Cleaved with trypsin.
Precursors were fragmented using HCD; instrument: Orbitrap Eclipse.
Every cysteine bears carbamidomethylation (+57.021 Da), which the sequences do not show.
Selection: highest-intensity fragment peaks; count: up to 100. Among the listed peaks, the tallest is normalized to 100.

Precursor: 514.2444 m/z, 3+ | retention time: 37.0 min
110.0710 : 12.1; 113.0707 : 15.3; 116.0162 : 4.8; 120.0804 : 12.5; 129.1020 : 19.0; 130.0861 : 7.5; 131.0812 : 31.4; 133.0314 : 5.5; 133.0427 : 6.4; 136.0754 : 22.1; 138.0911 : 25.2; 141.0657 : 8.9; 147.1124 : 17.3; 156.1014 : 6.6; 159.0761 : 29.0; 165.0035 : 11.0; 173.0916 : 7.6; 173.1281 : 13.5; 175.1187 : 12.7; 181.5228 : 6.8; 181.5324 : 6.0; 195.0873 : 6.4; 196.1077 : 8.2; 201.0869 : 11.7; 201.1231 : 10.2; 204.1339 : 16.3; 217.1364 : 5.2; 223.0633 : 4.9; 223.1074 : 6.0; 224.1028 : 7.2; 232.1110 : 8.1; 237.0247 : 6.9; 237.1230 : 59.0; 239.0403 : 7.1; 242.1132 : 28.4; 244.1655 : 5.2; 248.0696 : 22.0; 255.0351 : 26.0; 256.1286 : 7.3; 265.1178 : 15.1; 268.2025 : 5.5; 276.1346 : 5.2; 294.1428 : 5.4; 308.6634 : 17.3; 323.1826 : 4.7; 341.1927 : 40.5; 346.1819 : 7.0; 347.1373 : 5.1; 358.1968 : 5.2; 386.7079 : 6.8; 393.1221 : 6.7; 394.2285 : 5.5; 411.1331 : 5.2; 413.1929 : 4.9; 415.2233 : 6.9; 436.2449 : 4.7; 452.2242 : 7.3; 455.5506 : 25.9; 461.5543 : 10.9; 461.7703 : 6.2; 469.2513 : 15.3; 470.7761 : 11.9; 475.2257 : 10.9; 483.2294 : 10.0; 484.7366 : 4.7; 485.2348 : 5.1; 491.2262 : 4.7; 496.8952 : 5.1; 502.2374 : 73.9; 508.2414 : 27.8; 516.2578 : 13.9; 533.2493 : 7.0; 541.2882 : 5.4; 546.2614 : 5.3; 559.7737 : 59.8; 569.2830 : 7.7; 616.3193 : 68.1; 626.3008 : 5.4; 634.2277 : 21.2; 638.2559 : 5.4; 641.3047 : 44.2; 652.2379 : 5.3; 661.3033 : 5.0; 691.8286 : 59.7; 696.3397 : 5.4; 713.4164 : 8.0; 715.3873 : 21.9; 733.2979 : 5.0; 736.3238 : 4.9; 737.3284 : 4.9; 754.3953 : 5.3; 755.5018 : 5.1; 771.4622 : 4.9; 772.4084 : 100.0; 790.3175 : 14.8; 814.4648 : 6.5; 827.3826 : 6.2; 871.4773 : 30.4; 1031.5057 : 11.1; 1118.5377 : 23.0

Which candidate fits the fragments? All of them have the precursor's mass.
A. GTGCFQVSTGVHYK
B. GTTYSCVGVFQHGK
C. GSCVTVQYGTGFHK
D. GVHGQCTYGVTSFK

The peptide is GTTYSCVGVFQHGK (B).

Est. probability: 99%
Peak identities: [(147.1124, "y1 +K"), (204.1339, "y2 +G"), (341.1927, "y3 +H"), (469.2513, "y4 +Q"), (616.3193, "y5 +F"), (308.6634, "y5(2+)"), (715.3873, "y6 +V"), (358.1968, "y6(2+)"), (772.4084, "y7 +G"), (386.7079, "y7(2+)"), (871.4773, "y8 +V"), (436.2449, "y8(2+)"), (1031.5057, "y9 +C"), (516.2578, "y9(2+)"), (1118.5377, "y10 +S"), (559.7737, "y10(2+)"), (641.3047, "y11(2+) +Y"), (691.8286, "y12(2+) +T"), (461.5543, "y12(3+)"), (159.0761, "b2 +GT"), (129.1020, "y1-H2O"), (130.0861, "y1-NH3"), (323.1826, "y3-H2O"), (452.2242, "y4-NH3"), (141.0657, "b2-H2O"), (242.1132, "b3-H2O"), (652.2379, "b6-H2O"), (131.0812, "a2"), (508.2414, "prec-H2O(3+)"), (195.0873, "HG internal"), (237.1230, "TY-CO internal"), (248.0696, "SC internal"), (265.1178, "TY internal"), (276.1346, "FQ internal"), (347.1373, "SCV internal"), (393.1221, "YSC-H2O internal"), (411.1331, "YSC internal"), (413.1929, "FQH internal"), (110.0710, "H immonium"), (120.0804, "F immonium"), (133.0427, "C(cam) immonium"), (136.0754, "Y immonium")]